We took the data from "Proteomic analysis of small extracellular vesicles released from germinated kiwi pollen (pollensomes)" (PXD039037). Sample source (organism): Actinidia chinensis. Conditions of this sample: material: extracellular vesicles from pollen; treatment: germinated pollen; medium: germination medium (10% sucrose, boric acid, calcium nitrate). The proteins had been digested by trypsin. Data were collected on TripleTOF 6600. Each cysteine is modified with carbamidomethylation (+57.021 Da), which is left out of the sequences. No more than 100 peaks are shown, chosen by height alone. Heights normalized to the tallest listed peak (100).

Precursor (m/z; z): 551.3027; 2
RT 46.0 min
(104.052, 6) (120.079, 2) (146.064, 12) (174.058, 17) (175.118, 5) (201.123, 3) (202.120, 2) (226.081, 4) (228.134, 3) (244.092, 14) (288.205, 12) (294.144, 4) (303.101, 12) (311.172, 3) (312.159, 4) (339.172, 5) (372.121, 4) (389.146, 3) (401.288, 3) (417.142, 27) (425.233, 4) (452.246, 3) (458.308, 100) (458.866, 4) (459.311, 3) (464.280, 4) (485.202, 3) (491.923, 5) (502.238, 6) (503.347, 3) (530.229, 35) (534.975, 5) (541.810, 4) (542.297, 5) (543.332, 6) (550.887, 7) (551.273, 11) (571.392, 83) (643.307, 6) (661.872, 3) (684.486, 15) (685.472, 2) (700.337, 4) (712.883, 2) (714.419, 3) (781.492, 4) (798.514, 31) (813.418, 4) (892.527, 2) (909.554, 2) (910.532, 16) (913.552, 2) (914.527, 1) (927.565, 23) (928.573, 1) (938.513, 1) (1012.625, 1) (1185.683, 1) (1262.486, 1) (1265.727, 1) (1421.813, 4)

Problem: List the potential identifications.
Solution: [+42.0106]-MEDLLGLLR
Estimated confidence: 0.99
Alternative assignments: none found

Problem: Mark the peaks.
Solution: 104.052 imm(M); 146.064 a1; 174.058 b1; 175.118 y1; 288.205 y2; 303.101 b2; 401.288 y3; 458.308 y4; 459.311 y4 13C; 542.297 precursor-H2O++; 571.392 y5; 684.486 y6; 781.492 y7-H2O; 910.532 y8-H2O

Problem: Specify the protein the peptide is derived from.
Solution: Protein C2-DOMAIN ABA-RELATED like (CEY00_Acc10231, A0A2R6R5A2), residues 12 to 20 (other genes whose proteins hold it: 1).

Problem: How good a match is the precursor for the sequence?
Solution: The calculated m/z is 551.3023, so the error is +0.8 ppm.

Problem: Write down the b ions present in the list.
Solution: b1 and b2.

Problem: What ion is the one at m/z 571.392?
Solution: The ion y5 accounts for m/z 571.392: the last 5 residues (LGLLR), charge 1+.